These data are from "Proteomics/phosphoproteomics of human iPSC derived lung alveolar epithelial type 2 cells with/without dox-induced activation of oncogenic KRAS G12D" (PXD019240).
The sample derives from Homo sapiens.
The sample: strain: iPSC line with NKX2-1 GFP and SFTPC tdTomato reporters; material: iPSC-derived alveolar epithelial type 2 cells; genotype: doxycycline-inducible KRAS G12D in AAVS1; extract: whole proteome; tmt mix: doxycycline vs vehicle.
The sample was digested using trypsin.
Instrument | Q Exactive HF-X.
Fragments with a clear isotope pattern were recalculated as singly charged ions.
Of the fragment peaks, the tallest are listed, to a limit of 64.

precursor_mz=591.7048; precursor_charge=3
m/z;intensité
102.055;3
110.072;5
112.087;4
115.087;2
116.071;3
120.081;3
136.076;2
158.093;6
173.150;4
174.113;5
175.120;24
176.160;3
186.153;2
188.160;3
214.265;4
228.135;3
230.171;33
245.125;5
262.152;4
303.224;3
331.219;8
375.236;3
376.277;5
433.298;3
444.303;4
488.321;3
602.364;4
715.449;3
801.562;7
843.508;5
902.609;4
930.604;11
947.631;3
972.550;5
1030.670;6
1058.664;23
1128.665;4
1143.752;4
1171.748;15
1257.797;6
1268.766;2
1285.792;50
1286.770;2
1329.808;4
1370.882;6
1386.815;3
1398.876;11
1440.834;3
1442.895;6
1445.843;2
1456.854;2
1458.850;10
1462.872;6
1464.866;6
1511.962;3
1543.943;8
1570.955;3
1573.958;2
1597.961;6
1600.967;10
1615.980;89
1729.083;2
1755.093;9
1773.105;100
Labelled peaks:
m/z 175.120: y1
m/z 262.152: y2
m/z 375.236: y3
m/z 488.321: y4
m/z 602.364: y5
m/z 715.449: y6
m/z 843.508: y7
m/z 972.550: y8
m/z 1329.808: y9
m/z 1442.895: y10
m/z 331.219: b1
m/z 444.303: b2
m/z 801.562: b3
m/z 930.604: b4
m/z 1058.664: b5
m/z 1171.748: b6
m/z 1285.792: b7
m/z 1398.876: b8
m/z 1511.962: b9
m/z 158.093: y1-17
m/z 245.125: y2-17
m/z 1268.766: b7-17
m/z 303.224: a1
m/z 902.609: a4
m/z 1030.670: a5
m/z 1143.752: a6
m/z 1257.797: a7
m/z 1370.882: a8
m/z 1773.105: prec
m/z 102.055: imm E
m/z 112.087: imm R-17
m/z 230.171: cleaved tag
Putative peptide: [TMT6plex]-TLK[TMT6plex]EQLNLLSR
Reliability: almost certain
Competing matches: nothing close
PTMs: a TMT 6/10/11-plex tag on the N-terminus and a TMT 6/10/11-plex tag on K3
Elemental formula: C73[13C]8H143N19[15N]2O22
Calculated mass: 1772.0926 Da
Precursor error: +0.0 ppm
Backbone bonds with an ion: 10 of 10
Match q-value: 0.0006
Species: Homo sapiens
Precursor neutral mass: 1772.093 Da
Order not shown by the fragments: none